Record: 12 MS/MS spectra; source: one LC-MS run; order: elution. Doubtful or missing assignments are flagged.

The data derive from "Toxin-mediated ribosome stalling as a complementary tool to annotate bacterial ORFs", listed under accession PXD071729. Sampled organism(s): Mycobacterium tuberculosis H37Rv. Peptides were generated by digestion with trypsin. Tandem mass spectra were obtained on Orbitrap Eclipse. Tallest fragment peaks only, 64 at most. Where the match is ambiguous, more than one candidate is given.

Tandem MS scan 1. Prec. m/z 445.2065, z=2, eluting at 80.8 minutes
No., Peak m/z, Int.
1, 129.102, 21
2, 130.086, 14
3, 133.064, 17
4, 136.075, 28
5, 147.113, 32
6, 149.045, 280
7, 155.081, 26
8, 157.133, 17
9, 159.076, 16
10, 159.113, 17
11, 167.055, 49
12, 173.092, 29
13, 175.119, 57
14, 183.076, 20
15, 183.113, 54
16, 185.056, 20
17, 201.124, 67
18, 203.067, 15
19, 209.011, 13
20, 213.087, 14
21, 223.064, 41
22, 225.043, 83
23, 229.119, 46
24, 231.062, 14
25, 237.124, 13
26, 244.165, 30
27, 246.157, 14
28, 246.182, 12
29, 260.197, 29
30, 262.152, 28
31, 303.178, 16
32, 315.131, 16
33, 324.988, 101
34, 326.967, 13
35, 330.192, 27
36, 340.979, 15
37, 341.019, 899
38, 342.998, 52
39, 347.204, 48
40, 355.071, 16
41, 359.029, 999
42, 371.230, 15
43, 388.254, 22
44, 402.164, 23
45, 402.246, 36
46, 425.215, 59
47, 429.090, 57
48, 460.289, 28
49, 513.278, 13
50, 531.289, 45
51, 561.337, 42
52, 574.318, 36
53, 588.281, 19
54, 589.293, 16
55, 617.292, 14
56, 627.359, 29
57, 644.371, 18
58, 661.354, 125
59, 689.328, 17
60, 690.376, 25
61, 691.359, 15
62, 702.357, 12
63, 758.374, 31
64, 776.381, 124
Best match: EATYYSR (prob. 90%)
Explained intensity: 6%
Residues whose order the peaks leave open: E1-A2
Peak annotations: 136.075 (imm(Y)), 173.092 (a2+), 175.119 (y1+), 183.076 (b2-H2O+), 262.152 (y2+), 425.215 (y3+), 588.281 (y4+), 689.328 (y5+)
Probable co-eluting peptide: LDSGEQLK, 2+, precursor 445.23. Ions: 147.113 (y1+), 229.119 (b2+), 260.197 (y2+), 388.254 (y3+), 574.318 (y5+), 661.354 (y6+), 776.381 (y7+)

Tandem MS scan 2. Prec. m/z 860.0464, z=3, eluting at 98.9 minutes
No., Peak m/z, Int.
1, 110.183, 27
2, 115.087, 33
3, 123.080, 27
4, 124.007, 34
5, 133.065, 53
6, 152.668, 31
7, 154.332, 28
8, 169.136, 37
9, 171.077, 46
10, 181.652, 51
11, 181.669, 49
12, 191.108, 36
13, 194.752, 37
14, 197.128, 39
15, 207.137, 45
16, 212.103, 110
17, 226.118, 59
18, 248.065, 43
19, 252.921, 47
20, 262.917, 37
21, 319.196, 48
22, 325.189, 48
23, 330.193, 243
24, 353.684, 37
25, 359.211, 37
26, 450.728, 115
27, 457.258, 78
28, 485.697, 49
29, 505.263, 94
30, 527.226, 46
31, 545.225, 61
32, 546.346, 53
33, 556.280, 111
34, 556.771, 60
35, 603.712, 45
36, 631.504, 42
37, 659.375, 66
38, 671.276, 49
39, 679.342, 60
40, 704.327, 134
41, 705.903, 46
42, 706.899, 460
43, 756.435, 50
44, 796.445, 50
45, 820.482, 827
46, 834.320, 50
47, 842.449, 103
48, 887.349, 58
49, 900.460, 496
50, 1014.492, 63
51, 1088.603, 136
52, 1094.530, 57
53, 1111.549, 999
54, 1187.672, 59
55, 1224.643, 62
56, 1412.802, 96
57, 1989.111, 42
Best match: ESDQDTAASTTSC[+57.0215]LPNPVEESSPR (prob. 90%)
Explained intensity: 36%
Residues whose order the peaks leave open: E1-C13, P17-V18, E19-S21, S22-R24
Peak annotations: 325.189 (internal-LPN), 359.211 (y3+), 450.728 (y8++), 556.280 (y10++), 704.327 (y6+), 887.349 (b9-H2O+), 900.460 (y8+), 1014.492 (y9+), 1094.530 (y10-NH3+), 1111.549 (y10+), 1224.643 (y11+)

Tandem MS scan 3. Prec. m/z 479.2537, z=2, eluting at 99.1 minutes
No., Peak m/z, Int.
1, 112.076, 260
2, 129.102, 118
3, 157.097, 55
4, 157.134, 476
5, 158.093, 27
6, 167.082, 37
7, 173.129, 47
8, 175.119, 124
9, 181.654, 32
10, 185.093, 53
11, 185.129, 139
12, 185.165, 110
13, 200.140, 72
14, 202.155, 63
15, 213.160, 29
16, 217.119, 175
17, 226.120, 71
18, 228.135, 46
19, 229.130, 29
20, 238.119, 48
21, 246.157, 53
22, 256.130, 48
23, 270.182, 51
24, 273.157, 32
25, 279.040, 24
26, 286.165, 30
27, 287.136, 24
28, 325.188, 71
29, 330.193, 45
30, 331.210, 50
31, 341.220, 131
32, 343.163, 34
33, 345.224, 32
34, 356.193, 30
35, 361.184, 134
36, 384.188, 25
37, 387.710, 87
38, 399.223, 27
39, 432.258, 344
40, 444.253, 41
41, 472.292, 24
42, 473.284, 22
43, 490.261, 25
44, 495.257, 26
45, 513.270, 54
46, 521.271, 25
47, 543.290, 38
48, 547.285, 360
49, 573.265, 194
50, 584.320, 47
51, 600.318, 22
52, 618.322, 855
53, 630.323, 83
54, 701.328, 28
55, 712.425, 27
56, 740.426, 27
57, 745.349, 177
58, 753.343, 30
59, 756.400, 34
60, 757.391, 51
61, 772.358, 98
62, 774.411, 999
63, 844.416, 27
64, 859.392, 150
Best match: LVDSPDGVR (prob. 90%)
Explained intensity: 10%
Residues whose order the peaks leave open: P5-D6, G7-V8
Peak annotations: 158.093 (y1-NH3+), 175.119 (y1+), 185.165 (a2+), 213.160 (b2+), 331.210 (y3+), 543.290 (y5+), 630.323 (y6+), 745.349 (y7+), 844.416 (y8+)

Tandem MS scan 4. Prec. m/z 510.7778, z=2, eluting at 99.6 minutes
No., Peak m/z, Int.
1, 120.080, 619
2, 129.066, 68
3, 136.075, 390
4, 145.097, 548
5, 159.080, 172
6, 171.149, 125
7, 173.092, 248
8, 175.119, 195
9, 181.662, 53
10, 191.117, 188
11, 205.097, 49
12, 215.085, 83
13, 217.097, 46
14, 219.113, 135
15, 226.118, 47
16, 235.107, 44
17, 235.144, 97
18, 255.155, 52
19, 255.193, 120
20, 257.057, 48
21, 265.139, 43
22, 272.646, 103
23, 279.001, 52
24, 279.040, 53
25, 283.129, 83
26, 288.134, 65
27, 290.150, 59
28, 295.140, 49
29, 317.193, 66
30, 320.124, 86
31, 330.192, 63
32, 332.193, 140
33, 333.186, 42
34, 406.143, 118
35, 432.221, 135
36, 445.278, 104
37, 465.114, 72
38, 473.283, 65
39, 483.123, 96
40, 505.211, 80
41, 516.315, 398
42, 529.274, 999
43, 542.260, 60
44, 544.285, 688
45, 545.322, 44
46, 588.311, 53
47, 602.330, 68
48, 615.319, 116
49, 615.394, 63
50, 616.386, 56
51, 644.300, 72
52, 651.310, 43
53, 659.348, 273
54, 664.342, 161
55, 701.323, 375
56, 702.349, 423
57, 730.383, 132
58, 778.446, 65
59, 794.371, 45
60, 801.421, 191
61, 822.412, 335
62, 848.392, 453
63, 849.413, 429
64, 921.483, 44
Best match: VVYAQEGVR (prob. 99%)
Explained intensity: 13%
Residues whose order the peaks leave open: Q5-V8
Peak annotations: 136.075 (imm(Y)), 171.149 (a2+), 175.119 (y1+), 588.311 (y5+), 659.348 (y6+), 822.412 (y7+), 921.483 (y8+)
Probable co-eluting peptide: FAAAGEAVQR, 2+, precursor 510.27. Ions: 219.113 (b2+), 290.150 (b3+), 473.283 (y4+), 602.330 (y5+), 730.383 (y7+), 801.421 (y8+)

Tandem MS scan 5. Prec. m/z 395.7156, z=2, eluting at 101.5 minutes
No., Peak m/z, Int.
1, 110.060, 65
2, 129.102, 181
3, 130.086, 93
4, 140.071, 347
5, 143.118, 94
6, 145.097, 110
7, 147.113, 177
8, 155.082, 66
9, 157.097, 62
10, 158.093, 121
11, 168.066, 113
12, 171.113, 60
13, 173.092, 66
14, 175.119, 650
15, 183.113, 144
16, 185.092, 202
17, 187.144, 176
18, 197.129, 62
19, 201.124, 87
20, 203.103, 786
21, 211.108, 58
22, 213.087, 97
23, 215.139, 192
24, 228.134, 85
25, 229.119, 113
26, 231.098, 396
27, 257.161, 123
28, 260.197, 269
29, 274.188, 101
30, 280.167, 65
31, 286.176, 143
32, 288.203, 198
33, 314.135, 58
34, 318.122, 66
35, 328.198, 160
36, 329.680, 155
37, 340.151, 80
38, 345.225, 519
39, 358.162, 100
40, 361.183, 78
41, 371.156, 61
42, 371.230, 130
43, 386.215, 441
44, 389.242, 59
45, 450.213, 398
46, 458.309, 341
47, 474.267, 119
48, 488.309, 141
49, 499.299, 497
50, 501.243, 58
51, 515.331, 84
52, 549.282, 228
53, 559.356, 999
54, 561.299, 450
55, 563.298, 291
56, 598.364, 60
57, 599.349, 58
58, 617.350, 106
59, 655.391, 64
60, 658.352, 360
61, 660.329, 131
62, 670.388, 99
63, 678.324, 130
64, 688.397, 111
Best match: AGVIGM[+15.9949]AR (prob. 90%)
Explained intensity: 21%
Residues whose order the peaks leave open: A1-V3, G5-A7
Peak annotations: 158.093 (y1-NH3+), 175.119 (y1+), 228.134 (b3+), 386.215 (y4-CH4SO+), 450.213 (y4+), 499.299 (y5-CH4SO+), 563.298 (y5+), 598.364 (y6-CH4SO+), 655.391 (y7-CH4SO+)
Probable co-eluting peptide: TETIAVR, 2+, precursor 395.23. Ions: 231.098 (b2+), 274.188 (y2+), 345.225 (y3+), 458.309 (y4+), 559.356 (y5+), 688.397 (y6+)

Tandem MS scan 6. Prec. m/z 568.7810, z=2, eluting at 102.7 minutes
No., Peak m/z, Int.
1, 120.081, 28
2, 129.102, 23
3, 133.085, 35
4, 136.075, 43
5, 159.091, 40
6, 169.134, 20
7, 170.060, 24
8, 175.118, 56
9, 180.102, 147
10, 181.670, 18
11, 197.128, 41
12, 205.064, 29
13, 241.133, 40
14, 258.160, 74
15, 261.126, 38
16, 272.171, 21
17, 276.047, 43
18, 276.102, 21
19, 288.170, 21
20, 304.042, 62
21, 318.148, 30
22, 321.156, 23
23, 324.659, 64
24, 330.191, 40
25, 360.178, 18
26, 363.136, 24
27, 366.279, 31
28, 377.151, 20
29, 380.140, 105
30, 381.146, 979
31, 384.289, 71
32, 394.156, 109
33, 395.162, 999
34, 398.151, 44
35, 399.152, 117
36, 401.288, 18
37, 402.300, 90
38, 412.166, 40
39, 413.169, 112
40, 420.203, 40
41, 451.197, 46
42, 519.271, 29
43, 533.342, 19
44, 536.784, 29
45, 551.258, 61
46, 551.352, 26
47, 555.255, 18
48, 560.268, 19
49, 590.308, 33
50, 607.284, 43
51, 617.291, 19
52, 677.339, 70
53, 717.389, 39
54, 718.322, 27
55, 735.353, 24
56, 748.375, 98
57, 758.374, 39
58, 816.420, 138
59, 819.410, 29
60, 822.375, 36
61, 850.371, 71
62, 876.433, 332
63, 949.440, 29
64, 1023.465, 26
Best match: IM[+15.9949]GAASAVGMGR (prob. 99%)
Explained intensity: 17%
Residues whose order the peaks leave open: G9-G11
Peak annotations: 175.118 (y1+), 197.128 (b2-CH4SO+), 261.126 (b2+), 318.148 (b3+), 420.203 (y4+), 519.271 (y5+), 536.784 (parent-CH4SO++), 560.268 (parent-NH3++), 590.308 (y6+), 677.339 (y7+), 748.375 (y8+), 819.410 (y9+), 876.433 (y10+), 1023.465 (y11+)
Probable co-eluting peptide: WVDQGVGC[+57.0215]SK, 2+, precursor 568.26. Ions: 451.197 (y4+), 607.284 (y6+), 850.371 (y8+), 949.440 (y9+)

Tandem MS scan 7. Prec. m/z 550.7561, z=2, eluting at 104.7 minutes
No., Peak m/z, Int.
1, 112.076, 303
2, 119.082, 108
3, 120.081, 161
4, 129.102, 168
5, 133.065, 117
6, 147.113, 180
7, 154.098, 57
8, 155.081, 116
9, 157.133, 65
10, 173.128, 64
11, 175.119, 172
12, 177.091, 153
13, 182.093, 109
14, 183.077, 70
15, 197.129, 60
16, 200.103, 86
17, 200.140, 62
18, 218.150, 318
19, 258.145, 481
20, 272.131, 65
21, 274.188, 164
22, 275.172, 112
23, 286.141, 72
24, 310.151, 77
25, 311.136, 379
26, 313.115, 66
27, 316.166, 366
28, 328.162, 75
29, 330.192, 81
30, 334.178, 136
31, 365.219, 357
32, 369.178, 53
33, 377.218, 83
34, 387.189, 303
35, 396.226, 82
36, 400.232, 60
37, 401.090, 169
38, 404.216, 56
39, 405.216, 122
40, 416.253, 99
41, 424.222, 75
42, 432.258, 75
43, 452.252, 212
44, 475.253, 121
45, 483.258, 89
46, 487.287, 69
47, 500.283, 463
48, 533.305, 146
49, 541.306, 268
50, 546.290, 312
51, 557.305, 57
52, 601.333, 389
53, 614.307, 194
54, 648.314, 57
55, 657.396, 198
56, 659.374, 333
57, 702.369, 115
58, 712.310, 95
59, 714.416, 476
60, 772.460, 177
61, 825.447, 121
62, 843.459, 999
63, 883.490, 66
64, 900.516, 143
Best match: STTVAM[+15.9949]DFGR (prob. 60%) / none of these (prob. 40%)
Peak annotations: 120.081 (imm(F)), 175.119 (y1+), 648.314 (y6-CH4SO+), 712.310 (y6+)
Probable co-eluting peptide: QAQILAAEGAK, 2+, precursor 550.31. Ions: 147.113 (y1+), 200.103 (b2+), 218.150 (y2+), 275.172 (y3+), 328.162 (b3+), 404.216 (y4+), 475.253 (y5+), 546.290 (y6+), 659.374 (y7+), 772.460 (y8+), 825.447 (b8+), 900.516 (y9+)

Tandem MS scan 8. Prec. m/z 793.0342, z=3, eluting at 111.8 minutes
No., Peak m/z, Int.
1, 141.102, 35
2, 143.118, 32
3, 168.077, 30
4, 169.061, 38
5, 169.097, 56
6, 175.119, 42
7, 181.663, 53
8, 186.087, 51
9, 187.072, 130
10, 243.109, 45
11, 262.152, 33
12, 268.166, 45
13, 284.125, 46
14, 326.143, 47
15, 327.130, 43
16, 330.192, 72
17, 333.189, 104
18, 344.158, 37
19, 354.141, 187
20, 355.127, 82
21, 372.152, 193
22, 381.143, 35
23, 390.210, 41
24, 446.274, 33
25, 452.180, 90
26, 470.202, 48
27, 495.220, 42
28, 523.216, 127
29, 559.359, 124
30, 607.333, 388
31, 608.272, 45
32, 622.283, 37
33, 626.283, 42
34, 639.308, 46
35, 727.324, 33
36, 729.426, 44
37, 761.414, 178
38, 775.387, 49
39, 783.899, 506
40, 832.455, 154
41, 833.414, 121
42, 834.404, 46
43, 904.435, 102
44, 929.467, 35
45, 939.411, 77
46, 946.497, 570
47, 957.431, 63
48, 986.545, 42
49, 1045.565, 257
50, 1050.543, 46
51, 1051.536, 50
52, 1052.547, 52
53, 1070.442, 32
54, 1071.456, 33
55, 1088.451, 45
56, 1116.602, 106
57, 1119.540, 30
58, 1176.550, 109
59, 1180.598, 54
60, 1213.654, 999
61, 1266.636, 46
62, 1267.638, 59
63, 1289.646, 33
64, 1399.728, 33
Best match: QGDPLDTETMLGSQASNDQLEK (prob. 90%)
Explained intensity: 14%
Residues whose order the peaks leave open: Q1-G2, D3-D6, E8-T9, S13-Q14, S16-K22
Peak annotations: 168.077 (b2-H2O+), 169.061 (b2-NH3+), 186.087 (b2+), 381.143 (b4-NH3+), 608.272 (b6-H2O+), 626.283 (b6+), 727.324 (b7+), 833.414 (y7+), 904.435 (y8+), 939.411 (b9-H2O+), 957.431 (b9+), 1070.442 (b10-H2O+), 1088.451 (b10+), 1119.540 (y10+), 1176.550 (y11+), 1289.646 (y12+)
Probable co-eluting peptide: QGGEPAVNASDLIASR, 2+, precursor 792.90. Ions: 175.119 (y1+), 243.109 (b3+), 262.152 (y2+), 333.189 (y3+), 372.152 (b4+), 446.274 (y4+), 559.359 (y5+), 639.308 (b7+), 761.414 (y7+), 832.455 (y8+), 946.497 (y9+), 1045.565 (y10+), 1116.602 (y11+), 1213.654 (y12+), 1399.728 (y14+)

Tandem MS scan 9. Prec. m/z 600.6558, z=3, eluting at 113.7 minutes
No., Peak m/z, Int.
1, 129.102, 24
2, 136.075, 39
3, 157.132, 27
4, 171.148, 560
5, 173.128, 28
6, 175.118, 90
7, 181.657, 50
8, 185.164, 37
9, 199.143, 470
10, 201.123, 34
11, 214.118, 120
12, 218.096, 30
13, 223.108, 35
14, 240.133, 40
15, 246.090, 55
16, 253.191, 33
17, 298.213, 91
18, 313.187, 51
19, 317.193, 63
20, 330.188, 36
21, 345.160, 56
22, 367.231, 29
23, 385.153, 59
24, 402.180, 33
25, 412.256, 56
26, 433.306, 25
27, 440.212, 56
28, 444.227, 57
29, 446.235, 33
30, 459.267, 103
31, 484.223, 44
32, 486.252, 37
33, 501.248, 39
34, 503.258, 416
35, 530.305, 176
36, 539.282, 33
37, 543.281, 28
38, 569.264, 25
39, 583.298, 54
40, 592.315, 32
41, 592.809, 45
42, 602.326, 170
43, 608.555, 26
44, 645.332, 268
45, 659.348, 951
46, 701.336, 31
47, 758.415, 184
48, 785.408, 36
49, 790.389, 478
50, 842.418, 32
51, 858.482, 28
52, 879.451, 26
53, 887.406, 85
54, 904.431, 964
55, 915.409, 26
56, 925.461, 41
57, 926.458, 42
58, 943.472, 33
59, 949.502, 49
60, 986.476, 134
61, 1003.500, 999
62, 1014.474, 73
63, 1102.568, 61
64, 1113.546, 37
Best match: ISGVEPTTGTVLDAGVQR (prob. 90%)
Explained intensity: 15%
Residues whose order the peaks leave open: I1-S2, G3-E5, G15-Q17
Peak annotations: 173.128 (a2+), 175.118 (y1+), 201.123 (b2+), 240.133 (b3-H2O+), 459.267 (y4+), 486.252 (b5+), 530.305 (y5+), 583.298 (b6+), 645.332 (y6+), 758.415 (y7+), 785.408 (b8+), 842.418 (b9+), 925.461 (b10-H2O+), 926.458 (b10-H2O+ isotope), 943.472 (b10+)
Probable co-eluting peptide: VVVNMGVGEAAR, 2+, precursor 601.32. Ions: 199.143 (b2+), 298.213 (b3+), 317.193 (y3+), 412.256 (b4+), 446.235 (y4+), 503.258 (y5+), 602.326 (y6+), 659.348 (y7+), 790.389 (y8+), 904.431 (y9+), 1003.500 (y10+), 1102.568 (y11+)

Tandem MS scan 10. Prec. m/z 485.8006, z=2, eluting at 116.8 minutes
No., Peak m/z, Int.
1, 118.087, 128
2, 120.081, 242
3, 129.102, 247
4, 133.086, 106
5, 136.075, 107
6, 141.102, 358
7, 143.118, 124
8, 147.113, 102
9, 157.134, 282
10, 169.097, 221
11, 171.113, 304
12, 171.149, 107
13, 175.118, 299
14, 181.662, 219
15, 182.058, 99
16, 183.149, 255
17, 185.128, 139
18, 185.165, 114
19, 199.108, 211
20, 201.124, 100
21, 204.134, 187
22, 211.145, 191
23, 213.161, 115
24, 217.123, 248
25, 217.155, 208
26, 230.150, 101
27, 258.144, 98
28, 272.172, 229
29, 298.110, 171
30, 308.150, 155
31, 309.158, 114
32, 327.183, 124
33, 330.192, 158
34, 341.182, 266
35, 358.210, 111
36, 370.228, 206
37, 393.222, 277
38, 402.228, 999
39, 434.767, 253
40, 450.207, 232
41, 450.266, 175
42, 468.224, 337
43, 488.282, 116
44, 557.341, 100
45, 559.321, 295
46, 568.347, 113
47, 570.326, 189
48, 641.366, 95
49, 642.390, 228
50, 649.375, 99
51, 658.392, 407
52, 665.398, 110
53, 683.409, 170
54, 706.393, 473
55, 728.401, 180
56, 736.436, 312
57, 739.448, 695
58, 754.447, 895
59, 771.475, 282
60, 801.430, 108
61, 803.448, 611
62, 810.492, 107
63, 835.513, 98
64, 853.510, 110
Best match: LATKPATAVV (prob. 90%)
Explained intensity: 16%
Residues whose order the peaks leave open: L1-A2, T3-T7
Peak annotations: 118.087 (y1+), 157.134 (a2+), 185.128 (b2+), 217.155 (y2+), 665.398 (b7-H2O+), 683.409 (b7+), 736.436 (b8-H2O+), 754.447 (b8+), 853.510 (b9+)

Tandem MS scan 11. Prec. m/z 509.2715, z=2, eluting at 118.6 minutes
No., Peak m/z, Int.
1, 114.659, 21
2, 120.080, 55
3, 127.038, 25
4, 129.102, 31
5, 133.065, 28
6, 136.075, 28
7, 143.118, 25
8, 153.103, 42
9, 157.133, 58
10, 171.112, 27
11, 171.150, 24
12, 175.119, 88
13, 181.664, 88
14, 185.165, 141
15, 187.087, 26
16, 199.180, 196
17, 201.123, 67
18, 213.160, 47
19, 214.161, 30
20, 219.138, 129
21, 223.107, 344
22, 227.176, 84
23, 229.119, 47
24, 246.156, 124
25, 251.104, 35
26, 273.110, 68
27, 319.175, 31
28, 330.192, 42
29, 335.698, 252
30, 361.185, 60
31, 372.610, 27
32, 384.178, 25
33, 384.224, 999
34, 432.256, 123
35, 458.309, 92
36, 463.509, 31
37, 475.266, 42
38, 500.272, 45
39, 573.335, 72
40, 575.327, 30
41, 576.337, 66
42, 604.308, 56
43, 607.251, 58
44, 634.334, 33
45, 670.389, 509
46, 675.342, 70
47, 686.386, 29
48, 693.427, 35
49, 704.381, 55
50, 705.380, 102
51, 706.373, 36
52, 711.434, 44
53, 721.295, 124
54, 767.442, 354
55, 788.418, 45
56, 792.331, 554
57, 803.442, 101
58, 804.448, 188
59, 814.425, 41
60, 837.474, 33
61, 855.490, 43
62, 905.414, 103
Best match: SYPPDVLAR (prob. 99%)
Explained intensity: 49%
Residues whose order the peaks leave open: S1-Y2, V6-L7
Peak annotations: 136.075 (imm(Y)), 175.119 (y1+), 185.165 (internal-VL-CO), 213.160 (internal-VL), 223.107 (a2+), 246.156 (y2+), 251.104 (b2+), 335.698 (y6++), 384.224 (y7++), 458.309 (y4+), 500.272 (parent-H2O++), 573.335 (y5+), 670.389 (y6+), 767.442 (y7+)
Probable co-eluting peptide: LLANMDDAR, 2+, precursor 509.75. Ions: 227.176 (b2+), 361.185 (y3+), 607.251 (y5+), 721.295 (y6+), 792.331 (y7+), 905.414 (y8+)

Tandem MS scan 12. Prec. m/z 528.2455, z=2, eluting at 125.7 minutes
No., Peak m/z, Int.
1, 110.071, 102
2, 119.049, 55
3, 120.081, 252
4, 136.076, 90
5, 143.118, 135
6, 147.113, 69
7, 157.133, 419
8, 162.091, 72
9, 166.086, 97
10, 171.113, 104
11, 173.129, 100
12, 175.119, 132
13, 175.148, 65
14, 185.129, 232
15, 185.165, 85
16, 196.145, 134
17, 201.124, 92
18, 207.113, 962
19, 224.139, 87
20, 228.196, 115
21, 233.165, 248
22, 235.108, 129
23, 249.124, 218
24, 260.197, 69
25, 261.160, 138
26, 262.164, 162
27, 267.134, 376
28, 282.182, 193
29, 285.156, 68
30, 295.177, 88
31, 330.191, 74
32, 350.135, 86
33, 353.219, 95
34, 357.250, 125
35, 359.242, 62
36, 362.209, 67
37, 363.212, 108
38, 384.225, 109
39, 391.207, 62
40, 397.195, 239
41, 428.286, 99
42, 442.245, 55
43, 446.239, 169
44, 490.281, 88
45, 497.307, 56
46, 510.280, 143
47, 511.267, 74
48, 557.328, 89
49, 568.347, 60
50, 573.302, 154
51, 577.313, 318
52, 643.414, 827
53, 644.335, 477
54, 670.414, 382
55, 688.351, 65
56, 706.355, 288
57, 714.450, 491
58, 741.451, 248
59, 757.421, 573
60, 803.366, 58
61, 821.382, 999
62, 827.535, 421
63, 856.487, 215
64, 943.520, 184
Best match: SFDESMALR (prob. 99%)
Explained intensity: 27%
Residues whose order the peaks leave open: S1-F2, A7-L8
Peak annotations: 120.081 (imm(F)), 175.119 (y1+), 207.113 (a2+), 235.108 (b2+), 350.135 (b3+), 359.242 (y3+), 490.281 (y4+), 577.313 (y5+), 688.351 (y6-H2O+), 706.355 (y6+), 803.366 (y7-H2O+), 821.382 (y7+)
Probable co-eluting peptide: LSVLAERPAT, 2+, precursor 528.81. Ions: 201.124 (b2+), 573.302 (y5+), 644.335 (y6+), 757.421 (y7+), 856.487 (y8+), 943.520 (y9+)